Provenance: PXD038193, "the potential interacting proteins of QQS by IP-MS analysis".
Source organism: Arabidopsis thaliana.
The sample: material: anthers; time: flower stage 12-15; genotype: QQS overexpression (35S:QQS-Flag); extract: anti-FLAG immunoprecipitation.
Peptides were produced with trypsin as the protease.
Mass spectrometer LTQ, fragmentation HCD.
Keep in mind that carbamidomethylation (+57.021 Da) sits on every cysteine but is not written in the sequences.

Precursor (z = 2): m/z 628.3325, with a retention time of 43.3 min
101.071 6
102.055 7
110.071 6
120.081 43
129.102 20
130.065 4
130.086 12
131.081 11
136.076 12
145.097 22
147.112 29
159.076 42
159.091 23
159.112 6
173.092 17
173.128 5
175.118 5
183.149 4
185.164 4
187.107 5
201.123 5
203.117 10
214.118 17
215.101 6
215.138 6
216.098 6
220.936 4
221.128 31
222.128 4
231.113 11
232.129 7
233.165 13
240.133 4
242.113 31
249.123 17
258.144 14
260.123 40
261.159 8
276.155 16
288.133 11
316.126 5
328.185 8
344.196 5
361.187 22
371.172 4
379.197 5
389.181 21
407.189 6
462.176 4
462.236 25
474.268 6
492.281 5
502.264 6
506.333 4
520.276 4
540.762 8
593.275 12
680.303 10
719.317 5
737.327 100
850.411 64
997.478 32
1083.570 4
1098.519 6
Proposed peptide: TAEDAYVFLVK
Confidence: 90%
PTMs: none
Elemental formula: C59H90N12O18
Monoisotopic mass: 1254.6496 Da
Matched intensity: 18%
Backbone bonds with an ion: 3 of 10
Observed mass: 1254.650 Da
Stretches of unproven order: T1-A2, E3-V7, F8-V10
Fragment annotation: 102.055 is imm. E, 120.081 is imm. F, 129.102 is y_1-H2O, 130.086 is y_1-NH3, 136.076 is imm. Y, 145.097 is a_2, 147.112 is y_1, 173.092 is b_2, 506.333 is y_4, 1083.570 is y_9
Likely co-fragmented peptide: TGTFLGSMWEK, 2+, precursor 628.80. Ions: 159.076 is b_2, 260.123 is b_3, 276.155 is y_2, 407.189 is b_4, 462.236 is y_3, 520.276 is b_5, 593.275 is y_4, 680.303 is y_5, 737.327 is y_6, 850.411 is y_7, 997.478 is y_8